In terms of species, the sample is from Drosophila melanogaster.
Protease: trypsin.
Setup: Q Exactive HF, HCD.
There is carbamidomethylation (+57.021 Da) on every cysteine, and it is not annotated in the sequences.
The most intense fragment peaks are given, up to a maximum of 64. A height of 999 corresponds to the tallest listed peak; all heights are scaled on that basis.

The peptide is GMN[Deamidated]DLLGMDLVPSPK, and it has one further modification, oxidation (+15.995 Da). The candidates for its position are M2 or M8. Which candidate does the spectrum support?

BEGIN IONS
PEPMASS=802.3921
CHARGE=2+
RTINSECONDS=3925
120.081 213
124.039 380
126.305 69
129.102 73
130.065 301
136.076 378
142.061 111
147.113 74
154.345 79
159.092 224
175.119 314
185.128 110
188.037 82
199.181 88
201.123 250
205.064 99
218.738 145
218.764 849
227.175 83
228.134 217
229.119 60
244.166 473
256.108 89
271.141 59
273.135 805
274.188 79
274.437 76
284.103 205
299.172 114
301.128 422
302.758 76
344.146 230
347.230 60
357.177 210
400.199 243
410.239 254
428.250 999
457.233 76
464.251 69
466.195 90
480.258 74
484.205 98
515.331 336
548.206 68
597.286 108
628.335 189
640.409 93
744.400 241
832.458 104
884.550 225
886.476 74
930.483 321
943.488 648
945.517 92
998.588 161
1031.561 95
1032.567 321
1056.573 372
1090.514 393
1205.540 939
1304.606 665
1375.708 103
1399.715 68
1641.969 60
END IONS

Ion(s) b2 at 205.064, y9 at 943.488 and y10 at 1056.573: match for M2, no match for M8. The modification is on M2: GM[Oxidation]N[Deamidated]DLLGMDLVPSPK.

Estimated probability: 95%
Labelled peaks: [(129.102, "y1-H2O"), (147.113, "y1"), (205.064, "b2"), (244.166, "y2"), (344.146, "internal N[Deamidated]DL"), (410.239, "y4-H2O"), (428.250, "y4"), (484.205, "b5-CH4SO"), (548.206, "b5"), (597.286, "b6-CH4SO"), (640.409, "y6"), (886.476, "y8"), (943.488, "y9"), (1056.573, "y10"), (1399.715, "y13")]